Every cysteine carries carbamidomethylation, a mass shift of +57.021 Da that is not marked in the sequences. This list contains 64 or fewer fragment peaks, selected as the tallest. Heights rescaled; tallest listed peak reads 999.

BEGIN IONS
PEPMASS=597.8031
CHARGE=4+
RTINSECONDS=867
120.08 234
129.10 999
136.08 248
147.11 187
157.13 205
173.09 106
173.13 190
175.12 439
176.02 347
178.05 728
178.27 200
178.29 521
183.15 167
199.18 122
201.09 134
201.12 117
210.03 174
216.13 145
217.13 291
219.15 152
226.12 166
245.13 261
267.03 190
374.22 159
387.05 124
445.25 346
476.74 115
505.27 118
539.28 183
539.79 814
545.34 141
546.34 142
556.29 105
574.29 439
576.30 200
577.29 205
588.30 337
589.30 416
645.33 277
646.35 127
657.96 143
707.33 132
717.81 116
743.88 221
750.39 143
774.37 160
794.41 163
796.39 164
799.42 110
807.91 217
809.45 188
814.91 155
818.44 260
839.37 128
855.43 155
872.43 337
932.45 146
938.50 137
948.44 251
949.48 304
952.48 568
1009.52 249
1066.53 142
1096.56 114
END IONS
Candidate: SKLGPYNEELRAQQEAEAAQR
Assignment confidence: 99%
Theoretical neutral mass: 2387.1829 Da
Intensity explained: 23%
Source protein: Tubulin-folding cofactor B (Tbcb, Q9D1E6)
Species: Mus musculus
Order not shown by the fragments: S1-K2, L3-Y6, E9-Q13, A19-Q20
Peak labels:
136.08  immonium Y
175.12  y1
216.13  b2
374.22  y3
445.25  y4
556.29  y5-18
574.29  y5
645.33  y6
646.35  b6
743.88  b13^2
750.39  y13^2
774.37  y7
807.91  b14^2
814.91  y14^2
872.43  b15^2

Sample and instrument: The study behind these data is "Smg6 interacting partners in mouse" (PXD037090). Species: Mus musculus. Sample conditions: material: chromatoid body from testis; genotype: Smg6 germ-cell conditional knockout (Ngn3-Cre); extract: DDX4 immunoprecipitation (chromatoid body isolation). The digest was prepared with trypsin. Peptides were fragmented with HCD and the spectra were recorded on LTQ Orbitrap Elite.